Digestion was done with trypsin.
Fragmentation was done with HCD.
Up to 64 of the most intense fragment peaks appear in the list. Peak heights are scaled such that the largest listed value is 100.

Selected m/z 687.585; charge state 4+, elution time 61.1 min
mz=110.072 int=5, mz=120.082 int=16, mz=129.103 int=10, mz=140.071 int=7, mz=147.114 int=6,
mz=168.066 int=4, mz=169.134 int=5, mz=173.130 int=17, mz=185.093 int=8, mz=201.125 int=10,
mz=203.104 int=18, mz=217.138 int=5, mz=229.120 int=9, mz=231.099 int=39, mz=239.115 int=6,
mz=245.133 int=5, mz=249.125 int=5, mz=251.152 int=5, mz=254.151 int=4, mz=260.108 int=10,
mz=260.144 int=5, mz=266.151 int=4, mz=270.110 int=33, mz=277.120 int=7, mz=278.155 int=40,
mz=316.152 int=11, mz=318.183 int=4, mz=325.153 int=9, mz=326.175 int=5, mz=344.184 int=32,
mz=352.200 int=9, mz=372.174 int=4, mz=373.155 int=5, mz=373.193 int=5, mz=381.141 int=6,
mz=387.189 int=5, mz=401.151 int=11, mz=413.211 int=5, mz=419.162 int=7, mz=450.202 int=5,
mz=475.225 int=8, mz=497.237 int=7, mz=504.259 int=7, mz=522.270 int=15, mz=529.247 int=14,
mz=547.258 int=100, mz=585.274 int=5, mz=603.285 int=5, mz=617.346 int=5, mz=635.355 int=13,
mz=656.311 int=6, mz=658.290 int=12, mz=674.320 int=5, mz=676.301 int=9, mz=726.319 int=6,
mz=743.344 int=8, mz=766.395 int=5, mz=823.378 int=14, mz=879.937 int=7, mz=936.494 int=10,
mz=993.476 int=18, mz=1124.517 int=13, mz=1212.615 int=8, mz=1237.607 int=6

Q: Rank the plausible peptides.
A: TELMQASLDPSVTHLMGLFEPGDMK [very strong]

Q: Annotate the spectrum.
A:
mz,ion
147.11,y1
278.16,y2
450.20,y4
547.26,y5
676.30,y6
823.38,y7
993.48,y9
497.24,y9++
1124.52,y10
1237.61,y11
879.94,y16++
231.10,b2
344.18,b3
475.23,b4
603.29,b5
674.32,b6
129.10,y1-H2O
260.14,y2-H2O
529.25,y5-H2O
658.29,y6-H2O
326.18,b3-H2O
585.27,b5-H2O
656.31,b6-H2O
743.34,b7-H2O
203.10,a2
173.13,int SL-CO
185.09,int PS
201.13,int SL
217.14,int LM-CO
229.12,int LD
239.12,int TH
245.13,int LM
249.13,int FE-CO
251.15,int HL
260.11,int MQ
270.11,int PGD
277.12,int FE
316.15,int SLD
318.18,int GLF
352.20,int THL
373.19,int LMQ
387.19,int ASLD
401.15,int PGDM
522.27,int PSVTH
635.36,int PSVTHL
110.07,imm(H)
120.08,imm(F)

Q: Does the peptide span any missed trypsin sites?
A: Missed cleavages: none.